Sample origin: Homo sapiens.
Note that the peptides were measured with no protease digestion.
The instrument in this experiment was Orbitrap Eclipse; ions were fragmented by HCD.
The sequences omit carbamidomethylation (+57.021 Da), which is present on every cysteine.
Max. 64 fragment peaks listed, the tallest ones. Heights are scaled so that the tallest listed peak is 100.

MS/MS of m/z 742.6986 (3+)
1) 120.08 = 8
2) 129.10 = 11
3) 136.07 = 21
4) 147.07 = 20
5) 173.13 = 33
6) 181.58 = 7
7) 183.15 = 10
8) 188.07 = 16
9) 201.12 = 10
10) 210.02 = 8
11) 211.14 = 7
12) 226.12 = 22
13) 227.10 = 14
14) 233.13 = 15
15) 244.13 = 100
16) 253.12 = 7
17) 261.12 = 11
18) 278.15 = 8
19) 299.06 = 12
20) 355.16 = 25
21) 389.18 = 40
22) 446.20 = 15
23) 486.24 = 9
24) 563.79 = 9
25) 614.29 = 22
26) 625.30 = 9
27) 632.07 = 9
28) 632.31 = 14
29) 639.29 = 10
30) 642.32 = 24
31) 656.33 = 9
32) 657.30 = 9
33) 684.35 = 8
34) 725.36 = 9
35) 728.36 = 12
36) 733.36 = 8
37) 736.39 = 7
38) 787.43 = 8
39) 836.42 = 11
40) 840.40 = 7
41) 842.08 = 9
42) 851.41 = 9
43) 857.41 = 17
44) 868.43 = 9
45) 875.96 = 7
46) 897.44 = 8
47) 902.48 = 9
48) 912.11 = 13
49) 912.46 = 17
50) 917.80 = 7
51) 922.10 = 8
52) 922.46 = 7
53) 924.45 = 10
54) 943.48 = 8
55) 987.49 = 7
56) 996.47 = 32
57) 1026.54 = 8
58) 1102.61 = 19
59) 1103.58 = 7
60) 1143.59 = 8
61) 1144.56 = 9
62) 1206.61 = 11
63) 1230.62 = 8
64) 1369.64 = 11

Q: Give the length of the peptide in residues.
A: Residue count: 19.

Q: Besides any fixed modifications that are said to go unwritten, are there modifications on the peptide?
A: Negative.

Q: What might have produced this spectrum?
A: GPYQPVPEQPLYPQPYQPQ, 99%

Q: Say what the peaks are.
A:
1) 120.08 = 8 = ?
2) 129.10 = 11 = ?
3) 136.07 = 21 = immonium Y
4) 147.07 = 20 = y1
5) 173.13 = 33 = ?
6) 181.58 = 7 = ?
7) 183.15 = 10 = ?
8) 188.07 = 16 = ?
9) 201.12 = 10 = ?
10) 210.02 = 8 = ?
11) 211.14 = 7 = ?
12) 226.12 = 22 = y2-H2O
13) 227.10 = 14 = y2-NH3
14) 233.13 = 15 = ?
15) 244.13 = 100 = y2
16) 253.12 = 7 = ?
17) 261.12 = 11 = ?
18) 278.15 = 8 = ?
19) 299.06 = 12 = ?
20) 355.16 = 25 = y3-NH3
21) 389.18 = 40 = internal PYQ
22) 446.20 = 15 = b4
23) 486.24 = 9 = ?
24) 563.79 = 9 = ?
25) 614.29 = 22 = internal PQPYQ
26) 625.30 = 9 = b6-NH3
27) 632.07 = 9 = ?
28) 632.31 = 14 = y5
29) 639.29 = 10 = ?
30) 642.32 = 24 = b6
31) 656.33 = 9 = ?
32) 657.30 = 9 = ?
33) 684.35 = 8 = ?
34) 725.36 = 9 = ?
35) 728.36 = 12 = internal PEQPLY
36) 733.36 = 8 = ?
37) 736.39 = 7 = ?
38) 787.43 = 8 = ?
39) 836.42 = 11 = ?
40) 840.40 = 7 = y7-NH3
41) 842.08 = 9 = ?
42) 851.41 = 9 = b8-NH3
43) 857.41 = 17 = y7
44) 868.43 = 9 = b8
45) 875.96 = 7 = ?
46) 897.44 = 8 = ?
47) 902.48 = 9 = ?
48) 912.11 = 13 = ?
49) 912.46 = 17 = ?
50) 917.80 = 7 = ?
51) 922.10 = 8 = ?
52) 922.46 = 7 = ?
53) 924.45 = 10 = ?
54) 943.48 = 8 = ?
55) 987.49 = 7 = ?
56) 996.47 = 32 = b9
57) 1026.54 = 8 = ?
58) 1102.61 = 19 = ?
59) 1103.58 = 7 = ?
60) 1143.59 = 8 = ?
61) 1144.56 = 9 = ?
62) 1206.61 = 11 = b11
63) 1230.62 = 8 = y10
64) 1369.64 = 11 = ?

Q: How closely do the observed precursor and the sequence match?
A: Calculated m/z 742.7004 implies an error of -2.4 ppm.